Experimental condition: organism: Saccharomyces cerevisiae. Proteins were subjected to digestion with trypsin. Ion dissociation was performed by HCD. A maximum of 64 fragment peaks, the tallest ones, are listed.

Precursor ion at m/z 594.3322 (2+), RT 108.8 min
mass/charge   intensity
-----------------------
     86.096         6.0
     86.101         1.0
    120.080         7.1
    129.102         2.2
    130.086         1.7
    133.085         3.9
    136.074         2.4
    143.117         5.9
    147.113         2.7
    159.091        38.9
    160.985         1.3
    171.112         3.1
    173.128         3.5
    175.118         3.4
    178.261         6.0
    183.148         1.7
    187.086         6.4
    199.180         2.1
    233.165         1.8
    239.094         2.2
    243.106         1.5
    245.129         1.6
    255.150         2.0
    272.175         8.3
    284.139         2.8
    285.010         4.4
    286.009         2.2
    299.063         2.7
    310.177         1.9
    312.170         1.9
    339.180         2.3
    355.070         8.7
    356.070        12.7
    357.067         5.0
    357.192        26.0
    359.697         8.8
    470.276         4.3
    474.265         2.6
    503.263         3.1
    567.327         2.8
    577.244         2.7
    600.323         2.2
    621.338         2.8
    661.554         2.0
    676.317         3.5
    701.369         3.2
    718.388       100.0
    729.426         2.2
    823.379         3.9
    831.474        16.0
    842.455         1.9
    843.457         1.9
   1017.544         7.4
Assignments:
| m/z | ion |
|---|---|
| 175.118 | y1 |
| 474.265 | y4 |
| 621.338 | y5 |
| 718.388 | y6 |
| 359.697 | y6 2+ |
| 831.474 | y7 |
| 1017.544 | y8 |
| 171.112 | b2 |
| 357.192 | b3 |
| 470.276 | b4 |
| 567.327 | b5 |
| 701.369 | y6-NH3 |
| 339.180 | b3-H2O |
| 143.117 | a2 |
| 245.129 | internal PF |
| 86.096 | imm. L/I |
| 120.080 | imm. F |
| 159.091 | imm. W |
Potential peptides: {"GLWLPFLGER": "99%"}
Chemical formula: C58H86N14O13
Calculated monoisotopic mass: 1186.6499 Da
Error: -0.0 ppm
Intensity explained: 67%
Bonds covered: 6 of 9
Observed mass: 1186.650 Da
Residues whose order the peaks leave open: G1-L2, L7-E9